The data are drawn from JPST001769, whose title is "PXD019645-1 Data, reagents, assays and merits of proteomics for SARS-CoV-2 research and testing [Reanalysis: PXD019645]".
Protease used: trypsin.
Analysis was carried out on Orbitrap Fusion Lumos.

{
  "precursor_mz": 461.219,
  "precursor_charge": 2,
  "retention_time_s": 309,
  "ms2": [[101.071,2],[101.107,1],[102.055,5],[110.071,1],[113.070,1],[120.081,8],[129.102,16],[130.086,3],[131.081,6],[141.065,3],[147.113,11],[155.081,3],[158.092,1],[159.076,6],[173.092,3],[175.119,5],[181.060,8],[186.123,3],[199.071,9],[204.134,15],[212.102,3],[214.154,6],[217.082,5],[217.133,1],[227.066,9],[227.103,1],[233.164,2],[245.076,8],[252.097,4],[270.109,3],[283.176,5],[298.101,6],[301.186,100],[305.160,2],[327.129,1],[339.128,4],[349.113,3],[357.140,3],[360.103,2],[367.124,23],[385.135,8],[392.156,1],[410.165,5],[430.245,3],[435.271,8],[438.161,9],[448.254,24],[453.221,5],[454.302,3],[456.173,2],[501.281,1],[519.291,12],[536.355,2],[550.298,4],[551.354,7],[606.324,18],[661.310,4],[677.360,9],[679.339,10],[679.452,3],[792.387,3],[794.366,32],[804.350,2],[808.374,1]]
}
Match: EDASAFPGK 99%
Formula: C40H60N10O15
Theoretical neutral mass: 920.4240 Da
Bond coverage: 8 of 8
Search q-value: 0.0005
Residues the ladder does not order: none
Annotated peaks: 101.107 is imm K | 102.055 is a1 | 120.081 is imm F | 129.102 is y1-H2O | 130.086 is y1-NH3 | 131.081 is internal AS-CO | 141.065 is internal AS-H2O | 147.113 is y1 | 155.081 is internal PG | 159.076 is internal AS | 186.123 is y2-H2O | 204.134 is y2 | 217.082 is a2 | 227.066 is b2-H2O | 245.076 is b2 | 283.176 is y3-H2O | 298.101 is b3-H2O | 301.186 is y3 | 385.135 is b4-H2O | 430.245 is y4-H2O | 448.254 is y4 | 456.173 is b5-H2O | 519.291 is y5 | 606.324 is y6 | 677.360 is y7 | 792.387 is y8